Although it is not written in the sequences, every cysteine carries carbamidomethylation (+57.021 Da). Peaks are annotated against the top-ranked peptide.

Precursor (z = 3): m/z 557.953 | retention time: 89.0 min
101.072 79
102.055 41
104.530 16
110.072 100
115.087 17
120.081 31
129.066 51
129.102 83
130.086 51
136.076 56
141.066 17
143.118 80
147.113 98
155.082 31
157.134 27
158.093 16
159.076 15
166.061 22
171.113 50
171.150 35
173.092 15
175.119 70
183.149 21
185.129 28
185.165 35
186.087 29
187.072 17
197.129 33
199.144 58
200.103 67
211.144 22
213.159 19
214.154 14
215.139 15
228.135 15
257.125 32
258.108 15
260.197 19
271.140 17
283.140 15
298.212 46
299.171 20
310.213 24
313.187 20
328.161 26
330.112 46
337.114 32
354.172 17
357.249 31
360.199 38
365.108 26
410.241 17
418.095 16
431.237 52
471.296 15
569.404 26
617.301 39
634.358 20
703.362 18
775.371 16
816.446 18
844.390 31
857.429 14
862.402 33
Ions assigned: y1 at 175.119, y4 at 360.199, y5 at 431.237, y7 at 617.301, y9 at 775.371, y10 at 862.402, b2 at 129.066, b3 at 200.103, b4 at 313.187, y1-NH3 at 158.093, y10-H2O at 844.390, a2 at 101.072, AGG internal at 186.087, AAGG internal at 257.125, GEA internal at 258.108, GAAV internal at 299.171, imm E at 102.055
Suggested sequence: AGALAAGGAAVSGTGEAGAGR
Reliability: 0.90
PTMs: none | Formula: C67H114N24O26 | Calculated monoisotopic mass: 1670.8336 Da | Explained intensity: 31% | Backbone bonds with an ion: 9 of 20 | Source protein: FimV N-terminal domain protein (fimV, A0ABR4RDB2) | Neutral mass: 1670.837 Da | Order not shown by the fragments: A1-G2, A5-V11, G13-T14, G15-E16, G18-G20

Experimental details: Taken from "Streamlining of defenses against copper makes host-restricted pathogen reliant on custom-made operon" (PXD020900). Species: Bordetella bronchiseptica. Protein digestion was performed with trypsin. Data were collected on Q Exactive.